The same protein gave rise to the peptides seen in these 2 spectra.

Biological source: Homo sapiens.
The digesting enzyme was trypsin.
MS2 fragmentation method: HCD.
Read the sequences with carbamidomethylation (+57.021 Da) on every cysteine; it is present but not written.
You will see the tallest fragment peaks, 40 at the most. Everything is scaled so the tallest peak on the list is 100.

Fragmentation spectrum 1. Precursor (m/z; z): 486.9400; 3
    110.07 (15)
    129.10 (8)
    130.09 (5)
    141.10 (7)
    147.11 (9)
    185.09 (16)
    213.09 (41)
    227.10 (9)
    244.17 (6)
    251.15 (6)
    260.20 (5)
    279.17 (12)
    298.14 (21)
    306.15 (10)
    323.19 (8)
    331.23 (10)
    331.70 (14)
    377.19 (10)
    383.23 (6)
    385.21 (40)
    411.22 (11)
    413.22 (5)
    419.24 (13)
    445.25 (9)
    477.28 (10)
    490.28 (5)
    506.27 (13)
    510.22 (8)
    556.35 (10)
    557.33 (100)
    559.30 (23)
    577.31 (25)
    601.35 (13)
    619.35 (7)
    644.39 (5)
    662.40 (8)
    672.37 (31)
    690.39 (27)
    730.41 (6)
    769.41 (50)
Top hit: APAHLSLPDPQ[+0.9840]ALK, 90%
What each peak is:
110.07: immonium H
129.10: y1-H2O+
130.09: y1-NH3+
141.10: a2+
147.11: y1+
185.09: int(PD-CO)
213.09: int(PD)
227.10: int(PQ[+0.9840])
251.15: int(HL)
260.20: y2+
279.17: y5++
298.14: int(PQ[+0.9840]A)
306.15: int(PAH)
331.23: y3+
377.19: b4+
385.21: y7++
411.22: int(PQ[+0.9840]AL)
419.24: int(PAHL)
490.28: b5+
506.27: int(PAHLS)
510.22: int(PDPQ[+0.9840]A)
557.33: y5+
559.30: b6-H2O+
577.31: b6+
619.35: int(PAHLSL)
662.40: a7+
690.39: b7+
769.41: y7+

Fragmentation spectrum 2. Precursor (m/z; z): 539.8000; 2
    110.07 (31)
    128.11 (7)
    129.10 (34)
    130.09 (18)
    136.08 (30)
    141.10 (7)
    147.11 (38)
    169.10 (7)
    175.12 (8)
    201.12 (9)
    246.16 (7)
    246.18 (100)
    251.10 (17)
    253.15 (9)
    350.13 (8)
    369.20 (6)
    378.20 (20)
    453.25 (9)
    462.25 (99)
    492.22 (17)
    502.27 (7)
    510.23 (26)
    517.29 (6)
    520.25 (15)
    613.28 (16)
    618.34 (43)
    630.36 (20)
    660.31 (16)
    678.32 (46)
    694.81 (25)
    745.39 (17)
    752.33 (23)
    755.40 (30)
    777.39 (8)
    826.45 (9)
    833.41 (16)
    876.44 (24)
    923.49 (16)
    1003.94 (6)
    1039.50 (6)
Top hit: [+42.0106]-LPAHTVGDVK, 99%
What each peak is:
110.07: immonium H
128.11: a1+
129.10: y1-H2O+
130.09: y1-NH3+
141.10: int(PA-CO)
147.11: y1+
169.10: int(PA)
201.12: int(TV)
246.18: y2+
253.15: b2+
369.20: y7-H2O++
378.20: y7++
453.25: y9-H2O++
462.25: y9++
517.29: y5+
618.34: y6+
755.40: y7+
833.41: b8+
923.49: y9+

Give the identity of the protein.
Progranulin (GRN, P28799).

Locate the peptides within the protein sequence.
LPAHTVGDVK (274-283), APAHLSLPDPQALK (348-361).

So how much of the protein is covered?
4% (24 of 593 residues).